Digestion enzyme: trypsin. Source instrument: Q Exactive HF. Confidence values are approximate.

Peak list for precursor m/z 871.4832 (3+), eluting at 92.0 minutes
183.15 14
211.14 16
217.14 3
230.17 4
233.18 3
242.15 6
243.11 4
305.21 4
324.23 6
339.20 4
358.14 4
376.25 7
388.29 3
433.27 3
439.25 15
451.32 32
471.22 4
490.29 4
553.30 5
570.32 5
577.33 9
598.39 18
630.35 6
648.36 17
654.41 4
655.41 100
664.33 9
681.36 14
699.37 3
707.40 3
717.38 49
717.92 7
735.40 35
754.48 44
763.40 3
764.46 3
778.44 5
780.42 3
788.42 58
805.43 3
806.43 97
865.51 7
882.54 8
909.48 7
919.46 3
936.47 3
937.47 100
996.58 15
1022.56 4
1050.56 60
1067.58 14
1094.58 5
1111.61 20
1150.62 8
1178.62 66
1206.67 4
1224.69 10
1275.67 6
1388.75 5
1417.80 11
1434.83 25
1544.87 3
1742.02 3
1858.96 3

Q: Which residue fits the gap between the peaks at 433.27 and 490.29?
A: Here the gap is 57.02, a match for glycine (G) with its residue mass of 57.02.

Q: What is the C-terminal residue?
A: Lysine, K.

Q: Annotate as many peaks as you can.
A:
183.15,internal PL-CO
211.14,internal PL
242.15,internal LQ
243.11,internal NQ
305.21,tag ion
324.23,internal PLL
339.20,internal LQP
358.14,internal DNQ
376.25,b1
433.27,b2
439.25,internal PLLD
451.32,y1
471.22,internal LDNQ
490.29,b3
553.30,internal PLLDN
577.33,b4
598.39,y2
630.35,b5-H2O
648.36,b5
655.41,y3
681.36,internal PLLDNQ
707.40,a6
717.38,b6-H2O
717.92,y10++
735.40,b6
754.48,y4
778.44,a7
788.42,b7-H2O
806.43,b7
865.51,y5-NH3
882.54,y5
909.48,a8
919.46,b8-H2O
937.47,b8
996.58,y6
1022.56,a9
1050.56,b9
1094.58,y7-NH3
1111.61,y7
1150.62,a10
1178.62,b10
1224.69,y8
1275.67,b11
1388.75,b12
1417.80,y10-NH3
1434.83,y10
1544.87,y11-H2O
1858.96,b16

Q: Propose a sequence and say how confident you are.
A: [TMTpro]-AGGSASAMLQPLLDNQVGFK[TMTpro] (almost certain)

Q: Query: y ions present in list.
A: y1, y2, y3, y4, y5, y6, y7, y8 and y10.

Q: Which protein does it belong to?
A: Proteasome subunit beta type-1 (Psmb1, P18421), residues 164 to 183.

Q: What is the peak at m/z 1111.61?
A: The peak at m/z 1111.61 is y7: the last 7 residues (DNQVGFK), charge 1+.